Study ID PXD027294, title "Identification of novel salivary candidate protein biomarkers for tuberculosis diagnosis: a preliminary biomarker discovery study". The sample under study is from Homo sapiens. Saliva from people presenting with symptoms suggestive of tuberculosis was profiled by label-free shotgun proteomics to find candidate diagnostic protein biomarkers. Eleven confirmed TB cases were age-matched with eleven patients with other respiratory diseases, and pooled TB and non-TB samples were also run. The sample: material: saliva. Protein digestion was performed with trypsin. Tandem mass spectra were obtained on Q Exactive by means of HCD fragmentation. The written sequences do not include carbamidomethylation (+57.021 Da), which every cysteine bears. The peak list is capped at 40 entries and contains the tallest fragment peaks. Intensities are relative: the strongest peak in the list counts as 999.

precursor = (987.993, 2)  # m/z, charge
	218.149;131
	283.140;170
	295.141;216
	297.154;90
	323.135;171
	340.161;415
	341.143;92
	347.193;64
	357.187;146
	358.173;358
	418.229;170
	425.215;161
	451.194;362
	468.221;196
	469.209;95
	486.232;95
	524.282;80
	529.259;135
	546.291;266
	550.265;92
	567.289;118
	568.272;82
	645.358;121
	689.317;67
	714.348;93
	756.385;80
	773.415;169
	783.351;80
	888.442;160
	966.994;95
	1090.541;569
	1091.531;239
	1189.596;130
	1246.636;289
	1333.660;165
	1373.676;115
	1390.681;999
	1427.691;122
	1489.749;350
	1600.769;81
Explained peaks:
218.149  y2 +AK
347.193  y3 +E
418.229  y4 +A
546.291  y5 +Q
645.358  y6 +V
773.415  y7 +Q
888.442  y8 +D
1090.541  y10 +TT
1189.596  y11 +V
1246.636  y12 +G
1333.660  y13 +S
1390.681  y14 +G
1489.749  y15 +V
358.173  b3 +EGK(+43.01)
486.232  b4 +Q
529.259  y5-NH3
756.385  y7-NH3
1600.769  y16-NH3
340.161  b3-H2O
341.143  b3-NH3
468.221  b4-H2O
469.209  b4-NH3
567.289  b5-H2O
568.272  b5-NH3
357.187  int(GK(+43.01)Q)
Candidates:
1) EGK(+43.01)QVGSGVTTDQVQAEAK, 0.90
Calculated mass: 1973.9654 Da
Backbone bonds with an ion: 14 of 18
Measured neutral mass: 1973.971 Da